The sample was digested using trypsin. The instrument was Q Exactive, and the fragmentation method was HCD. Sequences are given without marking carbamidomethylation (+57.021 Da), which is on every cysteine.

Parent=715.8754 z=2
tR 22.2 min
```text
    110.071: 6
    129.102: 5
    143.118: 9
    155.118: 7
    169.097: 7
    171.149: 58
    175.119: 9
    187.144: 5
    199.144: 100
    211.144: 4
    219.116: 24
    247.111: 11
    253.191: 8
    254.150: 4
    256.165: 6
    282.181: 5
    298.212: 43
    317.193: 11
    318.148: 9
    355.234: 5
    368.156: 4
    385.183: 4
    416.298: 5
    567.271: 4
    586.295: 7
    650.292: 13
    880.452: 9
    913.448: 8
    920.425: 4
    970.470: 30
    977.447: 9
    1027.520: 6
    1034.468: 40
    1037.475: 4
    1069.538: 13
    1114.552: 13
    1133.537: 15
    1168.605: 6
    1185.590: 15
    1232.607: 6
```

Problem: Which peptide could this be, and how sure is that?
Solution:
  VVVVGGGNVAM[Oxidation]DAAR (confidence 0.99)

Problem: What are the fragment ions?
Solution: 175.119 y1; 317.193 y3; 650.292 y6; 920.425 y9; 977.447 y10; 1034.468 y11; 1133.537 y12; 567.271 y12(2+); 1232.607 y13; 199.144 b2; 298.212 b3; 1114.552 b12; 1185.590 b13; 586.295 y6-CH4SO; 913.448 y10-CH4SO; 970.470 y11-CH4SO; 1069.538 y12-CH4SO; 1168.605 y13-CH4SO; 171.149 a2; 256.165 internal-VVG; 318.148 internal-VAM[Oxidation]; 355.234 internal-VVVG

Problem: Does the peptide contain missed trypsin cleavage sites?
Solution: Missed sites: 0.

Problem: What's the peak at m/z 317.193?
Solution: For m/z 317.193, the assignment is y3: the last 3 residues (AAR), charge 1+.

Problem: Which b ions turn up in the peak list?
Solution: b2, b3, b12 and b13.

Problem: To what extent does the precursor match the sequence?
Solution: Using the theoretical m/z of 715.8747, one obtains an error of +1.0 ppm.